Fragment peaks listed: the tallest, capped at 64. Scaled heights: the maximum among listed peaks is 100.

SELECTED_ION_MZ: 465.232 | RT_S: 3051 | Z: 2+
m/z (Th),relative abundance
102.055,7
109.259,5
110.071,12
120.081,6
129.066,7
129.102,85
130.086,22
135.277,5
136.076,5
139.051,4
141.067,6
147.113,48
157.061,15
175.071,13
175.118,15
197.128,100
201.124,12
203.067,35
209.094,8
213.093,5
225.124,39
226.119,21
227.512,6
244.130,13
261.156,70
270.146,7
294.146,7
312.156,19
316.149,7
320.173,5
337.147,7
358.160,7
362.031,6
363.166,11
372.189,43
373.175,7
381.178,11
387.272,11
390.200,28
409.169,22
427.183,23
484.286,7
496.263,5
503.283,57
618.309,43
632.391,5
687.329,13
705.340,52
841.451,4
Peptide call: (pyro)-ELSDLENK
Confidence: favoured, 75%
Also possible: none close
Fragment matches: 197.128 = a2; 129.102 = y1-18; 261.156 = y2; 503.283 = y4; 705.340 = y6; 147.113 = y1; 618.309 = y5; 372.189 = y3-18; 225.124 = b2; 203.067 = int. SD; 390.200 = y3; 427.183 = b4; 409.169 = b4-18; 130.086 = y1-17; 312.156 = b3; 175.071 = int. SD-28; 244.130 = y2-17; 687.329 = y6-18; 201.124 = int. LS; 358.160 = int. DLE; 294.146 = b3-18; 102.055 = immonium E; 373.175 = y3-17; 316.149 = int. LSD

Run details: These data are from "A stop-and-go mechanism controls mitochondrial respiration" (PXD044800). The specimen is from Saccharomyces cerevisiae. Sample conditions: material: mitochondria. Proteolysis: trypsin. Spectrometer: Orbitrap Exploris 480.